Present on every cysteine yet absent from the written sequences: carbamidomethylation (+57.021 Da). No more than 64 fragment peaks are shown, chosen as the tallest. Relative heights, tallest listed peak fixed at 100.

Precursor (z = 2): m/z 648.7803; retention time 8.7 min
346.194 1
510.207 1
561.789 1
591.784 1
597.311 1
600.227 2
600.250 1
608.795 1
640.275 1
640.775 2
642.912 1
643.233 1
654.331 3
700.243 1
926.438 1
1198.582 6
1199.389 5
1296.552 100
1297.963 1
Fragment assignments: p at 1296.55; y7 at 654.33; y6 at 597.31; b4 at 643.23; p-NH3²⁺ at 640.28; b5 at 700.24
Match: Y[+79.9663]ENRGPPGGNR
Match confidence: low

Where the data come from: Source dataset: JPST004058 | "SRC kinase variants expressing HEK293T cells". Organism(s): Homo sapiens. Recorded for this sample: strain: HEK293T; material: cell lysate; extract: TiO2 phosphopeptide enrichment. Protease used: trypsin.